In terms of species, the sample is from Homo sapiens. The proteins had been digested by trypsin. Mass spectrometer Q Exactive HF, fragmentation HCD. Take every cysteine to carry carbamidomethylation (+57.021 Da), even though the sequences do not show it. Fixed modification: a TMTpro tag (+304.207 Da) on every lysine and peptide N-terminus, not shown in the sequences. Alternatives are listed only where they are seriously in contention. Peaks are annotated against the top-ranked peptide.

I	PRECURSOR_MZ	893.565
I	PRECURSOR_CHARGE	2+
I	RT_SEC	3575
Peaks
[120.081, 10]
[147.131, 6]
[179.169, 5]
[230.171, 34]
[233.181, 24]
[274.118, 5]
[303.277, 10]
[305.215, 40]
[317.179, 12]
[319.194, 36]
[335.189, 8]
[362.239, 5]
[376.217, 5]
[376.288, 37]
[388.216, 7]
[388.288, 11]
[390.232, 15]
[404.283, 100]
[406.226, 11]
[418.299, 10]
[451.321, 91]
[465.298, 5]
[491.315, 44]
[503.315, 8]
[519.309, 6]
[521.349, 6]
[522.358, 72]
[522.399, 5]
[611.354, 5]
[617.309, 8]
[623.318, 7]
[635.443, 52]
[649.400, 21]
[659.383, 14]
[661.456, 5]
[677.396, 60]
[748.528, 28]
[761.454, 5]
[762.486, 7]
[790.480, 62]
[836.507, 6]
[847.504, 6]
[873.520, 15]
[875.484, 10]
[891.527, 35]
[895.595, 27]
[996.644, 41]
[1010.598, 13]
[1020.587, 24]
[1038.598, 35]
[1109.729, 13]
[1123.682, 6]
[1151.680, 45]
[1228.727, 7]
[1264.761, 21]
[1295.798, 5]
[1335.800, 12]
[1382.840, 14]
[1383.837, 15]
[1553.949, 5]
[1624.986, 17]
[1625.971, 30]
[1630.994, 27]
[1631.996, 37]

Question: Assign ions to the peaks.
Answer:
m/z 451.321: y1+
m/z 522.358: y2+
m/z 635.443: y3+
m/z 748.528: y4+
m/z 895.595: y5+
m/z 996.644: y6+
m/z 1109.729: y7+
m/z 1295.798: y8+
m/z 1382.840: y9+
m/z 404.283: b1+
m/z 491.315: b2+
m/z 677.396: b3+
m/z 790.480: b4+
m/z 891.527: b5+
m/z 1038.598: b6+
m/z 1151.680: b7+
m/z 1264.761: b8+
m/z 1335.800: b9+
m/z 659.383: b3-H2O+
m/z 873.520: b5-H2O+
m/z 1020.587: b6-H2O+
m/z 376.288: a1+
m/z 649.400: a3+
m/z 762.486: a4+
m/z 1010.598: a6+
m/z 1123.682: a7+
m/z 274.118: internal-SW
m/z 120.081: imm F
m/z 305.215: whole tag
m/z 1383.837: y9+ isotope

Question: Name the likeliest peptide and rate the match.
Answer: VSWITFLLAK
How sure: very strong